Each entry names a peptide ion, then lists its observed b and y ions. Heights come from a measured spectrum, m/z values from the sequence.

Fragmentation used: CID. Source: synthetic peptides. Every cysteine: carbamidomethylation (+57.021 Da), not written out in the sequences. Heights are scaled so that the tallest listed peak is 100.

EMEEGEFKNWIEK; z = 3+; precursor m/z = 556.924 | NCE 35
- 195.123   1% <y(3)^2>
- 261.090   1% <b(2)>
- 276.155   3% <y(2)>
- 288.163   1% <y(4)^2>
- 345.184   1% <y(5)^2>
- 389.239   4% <y(3)>
- 390.133   1% <b(3)>
- 409.232   3% <y(6)^2>
- 482.766   27% <y(7)^2>
- 490.705   1% <b(8)^2>
- 519.176   1% <b(4)>
- 547.287   8% <y(8)^2>
- 547.727   8% <b(9)^2>
- 575.319   1% <y(4)>
- 575.798   100% <y(9)^2>
- 576.197   100% <b(5)>
- 640.320   30% <y(10)^2>
- 640.766   30% <b(10)^2>
- 689.362   10% <y(5)>
- 704.841   55% <y(11)^2>
- 705.240   55% <b(6)>
- 761.830   1% <b(12)^2>
- 770.361   1% <y(12)^2>
- 817.457   1% <y(6)>
- 852.308   1% <b(7)>
- 964.525   1% <y(7)>
- 1093.568   1% <y(8)>

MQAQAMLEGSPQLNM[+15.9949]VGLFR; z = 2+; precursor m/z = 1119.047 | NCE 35
- 322.187   2% <y(2)>
- 331.143   1% <b(3)>
- 435.271   2% <y(3)>
- 459.202   2% <b(4)>
- 492.293   14% <y(4)>
- 530.239   3% <b(5)>
- 591.361   6% <y(5)>
- 639.337   1% <y(11)^2>
- 661.280   6% <b(6)>
- 732.369   1% <y(13)^2>
- 738.397   6% <y(6)>
- 774.364   7% <b(7)>
- 852.440   17% <y(7)>
- 854.431   2% <y(15)^2>
- 903.406   16% <b(8)>
- 953.979   4% <y(17)^2>
- 960.428   8% <b(9)>
- 965.524   9% <y(8)>
- 1047.460   28% <b(10)>
- 1053.527   1% <y(19)^2>
- 1093.582   4% <y(9)>
- 1144.513   1% <b(11)>
- 1190.635   100% <y(10)>
- 1272.571   4% <b(12)>
- 1277.667   20% <y(11)>
- 1334.688   52% <y(12)>
- 1385.655   6% <b(13)>
- 1463.731   27% <y(13)>
- 1499.698   3% <b(14)>
- 1576.815   14% <y(14)>
- 1646.734   3% <b(15)>
- 1707.856   6% <y(15)>
- 1745.802   7% <b(16)>
- 1778.893   4% <y(16)>
- 1802.823   2% <b(17)>
- 1906.951   1% <y(17)>
- 1915.907   3% <b(18)>
- 1977.989   1% <y(18)>

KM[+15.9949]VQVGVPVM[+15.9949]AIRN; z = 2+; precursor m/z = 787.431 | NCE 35
- 276.138   5% <b(2)>
- 289.162   4% <y(2)>
- 375.206   10% <b(3)>
- 379.715   1% <b(7)^2>
- 402.246   3% <y(3)>
- 428.241   1% <b(8)^2>
- 458.258   3% <y(8)^2>
- 473.283   6% <y(4)>
- 503.265   6% <b(4)>
- 536.303   2% <y(10)^2>
- 551.293   2% <b(10)^2>
- 600.332   5% <y(11)^2>
- 602.333   21% <b(5)>
- 620.318   8% <y(5)>
- 643.354   5% <b(12)^2>
- 659.354   9% <b(6)>
- 719.387   7% <y(6)>
- 721.405   44% <b(13)^2>
- 723.384   100% <y(13)^2>
- 758.423   51% <b(7)>
- 816.440   95% <y(7)>
- 855.476   2% <b(8)>
- 915.508   10% <y(8)>
- 954.544   9% <b(9)>
- 972.530   62% <y(9)>
- 1071.598   23% <y(10)>
- 1101.579   4% <b(10)>
- 1172.617   2% <b(11)>
- 1199.656   10% <y(11)>
- 1285.701   4% <b(12)>
- 1298.725   14% <y(12)>
- 1441.802   1% <b(13)>
- 1445.760   3% <y(13)>

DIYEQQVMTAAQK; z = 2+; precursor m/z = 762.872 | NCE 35
- 229.118   1% <b(2)>
- 275.171   3% <y(2)>
- 325.171   1% <y(6)^2>
- 346.208   15% <y(3)>
- 392.182   4% <b(3)>
- 417.246   17% <y(4)>
- 502.763   4% <y(9)^2>
- 518.293   27% <y(5)>
- 521.224   8% <b(4)>
- 567.285   4% <y(10)^2>
- 648.816   100% <y(11)^2>
- 649.283   100% <b(5)>
- 649.334   100% <y(6)>
- 705.358   12% <y(12)^2>
- 748.402   22% <y(7)>
- 777.341   20% <b(6)>
- 876.410   40% <b(7)>
- 876.461   40% <y(8)>
- 1004.519   18% <y(9)>
- 1007.450   17% <b(8)>
- 1108.498   13% <b(9)>
- 1133.562   11% <y(10)>
- 1179.535   12% <b(10)>
- 1250.572   9% <b(11)>
- 1296.625   4% <y(11)>
- 1378.631   9% <b(12)>